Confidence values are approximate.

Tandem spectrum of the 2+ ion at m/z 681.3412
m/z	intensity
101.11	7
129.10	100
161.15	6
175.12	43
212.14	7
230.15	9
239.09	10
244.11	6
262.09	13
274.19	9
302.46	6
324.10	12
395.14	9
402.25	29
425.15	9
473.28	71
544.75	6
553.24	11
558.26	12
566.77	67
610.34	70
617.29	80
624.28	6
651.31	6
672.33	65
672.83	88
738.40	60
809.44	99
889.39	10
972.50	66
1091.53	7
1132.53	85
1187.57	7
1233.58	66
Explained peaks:
101.11 → a1
175.12 → y1
212.14 → b2-H2O
230.15 → b2
262.09 → internal TC[Carbamidomethyl]
274.19 → y2
324.10 → internal C[Carbamidomethyl]Y
395.14 → internal C[Carbamidomethyl]YA
402.25 → y3
425.15 → internal TC[Carbamidomethyl]Y
473.28 → y4
544.75 → b9 2+
553.24 → b4
558.26 → y9-NH3 2+
566.77 → y9 2+
610.34 → y5
617.29 → y10 2+
624.28 → b5
672.33 → precursor-H2O 2+
672.83 → precursor-NH3 2+
738.40 → y6
809.44 → y7
889.39 → b7
972.50 → y8
1132.53 → y9
1187.57 → b10
1233.58 → y10
Sequence: KTC[Carbamidomethyl]YAQHAQVR
Reliability: near certain, 99%
PTMs: carbamidomethylation on C3
Molecular formula: C57H92N20O17S
Theoretical neutral mass: 1360.6670 Da
Precursor mass error: +0.6 ppm
Intensity explained: 88%
Cleavages seen: 10 of 10
Observed mass: 1360.668 Da

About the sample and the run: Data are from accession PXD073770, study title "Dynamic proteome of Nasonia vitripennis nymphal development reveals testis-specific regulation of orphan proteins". Derived from Nasonia vitripennis. The digestion used trypsin. The data come from Q Exactive HF.